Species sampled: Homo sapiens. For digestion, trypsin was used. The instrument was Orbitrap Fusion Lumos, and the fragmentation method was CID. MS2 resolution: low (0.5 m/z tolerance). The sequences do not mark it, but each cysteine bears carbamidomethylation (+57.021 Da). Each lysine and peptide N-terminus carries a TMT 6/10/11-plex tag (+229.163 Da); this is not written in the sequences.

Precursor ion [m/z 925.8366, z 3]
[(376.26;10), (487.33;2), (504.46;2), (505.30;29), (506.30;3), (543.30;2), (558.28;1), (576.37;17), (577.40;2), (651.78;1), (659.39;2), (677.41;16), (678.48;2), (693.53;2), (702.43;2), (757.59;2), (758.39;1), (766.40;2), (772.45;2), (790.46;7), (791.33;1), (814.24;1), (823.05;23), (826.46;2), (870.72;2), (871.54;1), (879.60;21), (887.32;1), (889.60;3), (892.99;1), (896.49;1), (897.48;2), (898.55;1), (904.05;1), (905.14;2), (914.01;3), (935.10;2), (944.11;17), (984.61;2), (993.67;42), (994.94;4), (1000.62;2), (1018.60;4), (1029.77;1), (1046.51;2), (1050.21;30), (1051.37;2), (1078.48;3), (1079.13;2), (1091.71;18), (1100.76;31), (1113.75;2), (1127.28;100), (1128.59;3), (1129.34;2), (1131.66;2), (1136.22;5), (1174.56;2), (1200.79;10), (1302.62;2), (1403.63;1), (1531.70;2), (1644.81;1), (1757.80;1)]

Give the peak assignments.
376.26 -> y1, 487.33 -> y2-H2O, 505.30 -> y2, 506.30 -> y2 isotope, 576.37 -> y3, 577.40 -> y3 isotope, 677.41 -> y4, 678.48 -> y4 isotope, 772.45 -> y5-H2O, 790.46 -> y5, 791.33 -> y5 isotope, 823.05 -> b12^2+, 879.60 -> b13^2+, 889.60 -> y6, 944.11 -> b14^2+, 993.67 -> b15^2+, 1018.60 -> y7, 1050.21 -> b16^2+, 1091.71 -> b17-H2O^2+, 1100.76 -> b17^2+, 1127.28 -> b18-H2O^2+, 1131.66 -> y8, 1136.22 -> b18^2+, 1200.79 -> b19^2+, 1403.63 -> b10, 1531.70 -> b11, 1644.81 -> b12

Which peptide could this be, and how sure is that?
1. ALESQCQQQTQLIEVLTAEK (confidence 0.99)

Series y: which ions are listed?
y1, y2, y3, y4, y5, y6, y7 and y8.

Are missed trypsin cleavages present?
No, none.

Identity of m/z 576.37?
m/z 576.37: y3, the last 3 residues (AEK), charge 1+.